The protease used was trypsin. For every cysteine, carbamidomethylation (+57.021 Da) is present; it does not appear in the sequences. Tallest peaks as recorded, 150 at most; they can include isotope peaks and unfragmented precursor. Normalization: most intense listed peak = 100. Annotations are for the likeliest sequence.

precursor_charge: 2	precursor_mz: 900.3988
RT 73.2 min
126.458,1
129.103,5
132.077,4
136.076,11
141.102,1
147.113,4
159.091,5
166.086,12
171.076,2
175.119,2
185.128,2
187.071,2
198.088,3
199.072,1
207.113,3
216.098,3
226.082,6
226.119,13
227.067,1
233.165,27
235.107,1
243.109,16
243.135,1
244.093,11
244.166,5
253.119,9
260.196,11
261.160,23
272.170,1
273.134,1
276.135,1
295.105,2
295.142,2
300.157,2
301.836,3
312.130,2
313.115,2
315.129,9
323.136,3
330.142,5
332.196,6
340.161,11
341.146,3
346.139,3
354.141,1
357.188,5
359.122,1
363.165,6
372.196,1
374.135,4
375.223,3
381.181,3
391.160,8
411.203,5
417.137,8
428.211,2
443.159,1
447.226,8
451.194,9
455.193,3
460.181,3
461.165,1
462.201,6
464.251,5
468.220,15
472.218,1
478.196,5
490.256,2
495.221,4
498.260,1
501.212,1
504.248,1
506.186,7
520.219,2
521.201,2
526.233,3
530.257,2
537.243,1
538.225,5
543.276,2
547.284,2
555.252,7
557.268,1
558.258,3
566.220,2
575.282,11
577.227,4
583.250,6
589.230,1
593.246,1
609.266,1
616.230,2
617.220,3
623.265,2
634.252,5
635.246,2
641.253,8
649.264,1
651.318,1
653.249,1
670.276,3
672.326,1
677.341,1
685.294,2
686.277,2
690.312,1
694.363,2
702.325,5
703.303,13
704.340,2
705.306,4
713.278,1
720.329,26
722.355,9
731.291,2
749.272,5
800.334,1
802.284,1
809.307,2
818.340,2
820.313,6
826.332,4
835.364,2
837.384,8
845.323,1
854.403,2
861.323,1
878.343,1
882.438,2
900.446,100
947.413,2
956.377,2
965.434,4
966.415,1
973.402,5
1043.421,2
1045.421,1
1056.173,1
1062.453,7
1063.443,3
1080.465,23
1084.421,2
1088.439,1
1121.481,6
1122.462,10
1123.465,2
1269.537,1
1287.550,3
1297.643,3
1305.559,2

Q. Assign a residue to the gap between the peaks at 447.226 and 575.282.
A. Observed difference: 128.056. Matching residue: glutamine (Q). Residue mass: 128.059.

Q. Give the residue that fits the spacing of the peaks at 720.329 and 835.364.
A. The difference is 115.035, which corresponds to aspartate (D), residue mass 115.027.

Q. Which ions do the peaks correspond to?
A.
* 166.086 = y1 +F
* 253.119 = y2 +S
* 381.181 = y3 +Q
* 495.221 = y4 +N
* 720.329 = y6 +PQ
* 835.364 = y7 +D
* 261.160 = b2 +FL
* 332.196 = b3 +A
* 447.226 = b4 +D
* 575.282 = b5 +Q
* 722.355 = b6 +F
* 837.384 = b7 +D
* 965.434 = b8 +Q
* 1080.465 = b9 +D
* 1305.559 = b11 +PQ
* 235.107 = y2-H2O
* 363.165 = y3-H2O
* 478.196 = y4-NH3
* 702.325 = y6-H2O
* 703.303 = y6-NH3
* 818.340 = y7-NH3
* 557.268 = b5-H2O
* 558.258 = b5-NH3
* 704.340 = b6-H2O
* 947.413 = b8-H2O
* 1062.453 = b9-H2O
* 1063.443 = b9-NH3
* 1287.550 = b11-H2O
* 233.165 = a2
* 300.157 = int LAD
* 312.130 = int NQS-H2O
* 315.129 = int ADQ
* 330.142 = int NQS
* 340.161 = int PQN
* 341.146 = int QDP
* 359.122 = int DQD
* 391.160 = int DQF
* 462.201 = int ADQF
* 468.220 = int PQNQ
* 506.186 = int DQFD
* 555.252 = int PQNQS

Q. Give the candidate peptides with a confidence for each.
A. FLADQFDQDPQNQSF (very strong)

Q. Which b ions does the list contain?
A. b2, b3, b4, b5, b6, b7, b8, b9 and b11.

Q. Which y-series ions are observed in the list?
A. y1, y2, y3, y4, y6 and y7.

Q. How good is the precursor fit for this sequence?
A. From the calculated m/z, 900.3972, an error of +1.8 ppm follows.

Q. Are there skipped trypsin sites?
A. Zero missed sites.